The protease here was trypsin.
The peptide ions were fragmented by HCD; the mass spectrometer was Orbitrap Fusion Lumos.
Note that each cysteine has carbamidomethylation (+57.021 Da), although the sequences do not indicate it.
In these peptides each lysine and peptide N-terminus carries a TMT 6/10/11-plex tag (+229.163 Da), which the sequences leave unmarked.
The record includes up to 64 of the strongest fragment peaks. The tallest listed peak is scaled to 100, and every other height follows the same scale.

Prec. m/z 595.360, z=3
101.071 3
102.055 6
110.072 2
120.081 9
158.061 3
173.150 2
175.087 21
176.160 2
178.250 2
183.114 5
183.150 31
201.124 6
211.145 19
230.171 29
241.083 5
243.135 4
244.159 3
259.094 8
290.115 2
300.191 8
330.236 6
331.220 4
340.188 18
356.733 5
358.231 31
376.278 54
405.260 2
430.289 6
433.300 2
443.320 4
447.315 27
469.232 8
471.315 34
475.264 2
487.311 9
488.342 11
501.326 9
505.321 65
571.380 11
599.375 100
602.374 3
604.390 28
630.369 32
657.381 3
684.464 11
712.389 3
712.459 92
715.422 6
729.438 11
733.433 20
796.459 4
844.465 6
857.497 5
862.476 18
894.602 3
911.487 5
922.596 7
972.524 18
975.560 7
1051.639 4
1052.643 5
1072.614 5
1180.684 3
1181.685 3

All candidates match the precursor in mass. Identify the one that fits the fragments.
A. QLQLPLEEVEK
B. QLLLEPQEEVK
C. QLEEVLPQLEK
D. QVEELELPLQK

A = QLQLPLEEVEK.

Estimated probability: 99%
Peak annotations:
599.38: b(3)
712.46: b(4)
505.32: y(2)
376.28: y(1)
471.32: b(2)
358.23: b(1)
183.15: internal LP-CO
230.17: intact tag
604.39: y(3)
733.43: y(4)
211.15: internal LP
340.19: internal PLE
862.48: y(5)
684.46: a(4)
571.38: a(3)
487.31: y(2)-H2O
259.09: internal EE
469.23: internal PLEE
922.60: b(6)
975.56: y(6)
844.47: y(5)-H2O
102.06: E immonium
330.24: a(1)
715.42: y(4)-H2O
1072.61: y(7)
241.08: internal EE-H2O
443.32: a(2)
243.14: internal LE
1051.64: b(7)
101.07: Q immonium
1181.69: b(8) isotope
1180.68: b(8)
657.38: y(9)++
244.16: y(2)-H2O++
894.60: a(6)